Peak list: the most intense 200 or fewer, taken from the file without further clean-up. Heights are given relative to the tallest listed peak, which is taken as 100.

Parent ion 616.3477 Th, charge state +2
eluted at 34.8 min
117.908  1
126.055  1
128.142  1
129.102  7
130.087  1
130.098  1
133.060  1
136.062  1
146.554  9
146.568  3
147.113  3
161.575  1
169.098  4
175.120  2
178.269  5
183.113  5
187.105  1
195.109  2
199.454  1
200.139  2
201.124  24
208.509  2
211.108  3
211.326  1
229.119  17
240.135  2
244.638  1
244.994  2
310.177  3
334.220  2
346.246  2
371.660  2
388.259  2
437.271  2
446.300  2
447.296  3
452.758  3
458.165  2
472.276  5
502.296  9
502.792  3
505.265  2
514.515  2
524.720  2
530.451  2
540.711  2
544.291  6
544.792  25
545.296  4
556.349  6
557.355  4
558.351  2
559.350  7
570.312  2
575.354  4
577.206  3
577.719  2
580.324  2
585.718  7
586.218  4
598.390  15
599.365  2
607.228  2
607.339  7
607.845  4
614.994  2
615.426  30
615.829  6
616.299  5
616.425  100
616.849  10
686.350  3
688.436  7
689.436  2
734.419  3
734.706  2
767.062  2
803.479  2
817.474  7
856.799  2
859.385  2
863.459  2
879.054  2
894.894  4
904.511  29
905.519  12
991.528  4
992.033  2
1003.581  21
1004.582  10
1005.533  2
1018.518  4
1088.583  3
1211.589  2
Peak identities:
129.102	y1-H2O
130.087	y1-NH3
147.113	y1
200.139	int. AK
201.124	a2
211.108	b2-H2O
229.119	b2
310.177	b3-H2O
346.246	y3
447.296	y4
452.758	y8++
502.296	y9++
575.354	y5
607.339	precursor-H2O++
607.845	precursor-H2O++ isotope
688.436	y6
689.436	y6 isotope
817.474	y7
904.511	y8
905.519	y8 isotope
1003.581	y9
1004.582	y9 isotope
Best hit: EVVSELQTAKK
Certainty: very high
PTMs: none
Chemical formula: C53H94N14O19
Error: -0.9 ppm
Matched intensity: 33%
Backbone bonds with an ion: 8 of 10
Source protein: Rho GTPase-activating protein 4 (ARHGAP4, P98171)
Precursor neutral mass: 1230.681 Da
Stretches of unproven order: E1-V2, A9-K10

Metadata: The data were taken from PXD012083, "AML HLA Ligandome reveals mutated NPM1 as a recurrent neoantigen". Sample: Homo sapiens. Cell lysis, HLA class I capture with W6/32 or HLA-DR capture with L243 on Protein A Sepharose, acetic acid elution, MWCO filtration, C18 StageTip desalting; nanoLC-MS/MS on in-house C18 columns, Orbitrap Elite (patients) or Fusion Lumos (cell lines). Sample details: clinical group: acute myeloid leukemia; extract: HLA-bound peptides (immunoprecipitation). The workflow contained no protease digestion step. Method used for fragmentation: HCD.